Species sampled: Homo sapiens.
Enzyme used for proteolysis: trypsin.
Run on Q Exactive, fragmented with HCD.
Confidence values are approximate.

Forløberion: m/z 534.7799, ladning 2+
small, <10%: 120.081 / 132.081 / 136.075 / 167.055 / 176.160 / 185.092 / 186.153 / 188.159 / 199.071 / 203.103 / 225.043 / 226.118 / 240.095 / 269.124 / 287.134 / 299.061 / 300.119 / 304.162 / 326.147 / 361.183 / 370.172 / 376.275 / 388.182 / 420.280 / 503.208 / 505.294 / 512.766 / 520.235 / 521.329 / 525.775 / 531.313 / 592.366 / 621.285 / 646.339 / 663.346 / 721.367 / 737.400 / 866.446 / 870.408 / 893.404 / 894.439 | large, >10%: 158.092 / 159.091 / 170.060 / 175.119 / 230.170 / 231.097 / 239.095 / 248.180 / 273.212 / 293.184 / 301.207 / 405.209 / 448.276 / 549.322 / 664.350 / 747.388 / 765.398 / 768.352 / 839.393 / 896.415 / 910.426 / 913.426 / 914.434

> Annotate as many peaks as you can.
y1	175.119
y2	304.162
y3	405.209
y4	520.235
y5	621.285
y6	768.352
b1	301.207
b2	448.276
b3	549.322
b4	664.350
b5	765.398
b6	894.439
y1-NH3	158.092
y2-NH3	287.134
y3-NH3	388.182
y4-NH3	503.208
b3-H2O	531.313
b4-H2O	646.339
b5-H2O	747.388
a1	273.212
a2	420.280
a3	521.329
a5	737.400
a6	866.446
p-H2O++	525.775
internal TE-CO	203.103
internal TE	231.097
F immonium	120.081
tag ion	230.170

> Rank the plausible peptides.
[TMT6plex]-AFTDTER
Estimated probability: 99%

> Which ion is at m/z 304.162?
The ion y2 accounts for m/z 304.162: the last 2 residues (ER), charge 1+.

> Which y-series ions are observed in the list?
y1, y2, y3, y4, y5 and y6.

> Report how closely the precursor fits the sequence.
+0.2 ppm, based on a calculated m/z of 534.7798.

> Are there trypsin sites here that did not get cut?
Missed cleavages: none.